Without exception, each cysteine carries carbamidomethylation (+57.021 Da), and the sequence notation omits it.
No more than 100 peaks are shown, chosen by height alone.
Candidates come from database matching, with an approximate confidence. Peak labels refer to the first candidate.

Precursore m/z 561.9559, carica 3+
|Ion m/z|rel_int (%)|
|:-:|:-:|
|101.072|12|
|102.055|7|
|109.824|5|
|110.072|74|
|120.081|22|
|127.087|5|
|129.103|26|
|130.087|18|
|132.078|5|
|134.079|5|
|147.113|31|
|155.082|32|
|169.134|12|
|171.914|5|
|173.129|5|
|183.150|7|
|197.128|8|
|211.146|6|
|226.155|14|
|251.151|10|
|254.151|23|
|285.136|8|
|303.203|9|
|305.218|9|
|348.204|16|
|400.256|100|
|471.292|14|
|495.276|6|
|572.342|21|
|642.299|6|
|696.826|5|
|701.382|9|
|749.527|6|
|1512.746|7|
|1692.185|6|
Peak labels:
* 101.072 = immonium Q
* 102.055 = immonium E
* 110.072 = immonium H
* 120.081 = immonium F
* 127.087 = int PG-CO
* 129.103 = y1-H2O
* 130.087 = y1-NH3
* 147.113 = y1
* 155.082 = int PG
* 169.134 = a2
* 183.150 = int PL-CO
* 197.128 = b2
* 211.146 = int PL
* 251.151 = int LH
* 254.151 = int PGV
* 285.136 = int HF
* 303.203 = y3
* 348.204 = int PLH
* 400.256 = y4
* 471.292 = y5
* 572.342 = y6
* 701.382 = y7
ID: VPLHFM(ox)NQETAPGVK, very high, 99%
Modified residues: oxidation on M6
Precursor mass error: +0.5 ppm
Species: Cupriavidus necator
Stretches of unproven order: V1-P2, L3-Q8, G13-V14

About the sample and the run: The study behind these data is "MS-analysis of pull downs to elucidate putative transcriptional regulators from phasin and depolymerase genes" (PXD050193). organism=Cupriavidus necator H16. Sample details: strain: Re2058/pCB113 (derived from H16); material: promoter pull-down eluate from crude protein extract; medium: mineral salts medium with canola oil and urea; treatment: promoter DNA pull-down. Protease: trypsin. Instrument = Q Exactive HF. Peaks come from MaxQuant's processed lists, in which most multiply charged fragments are given as 1+.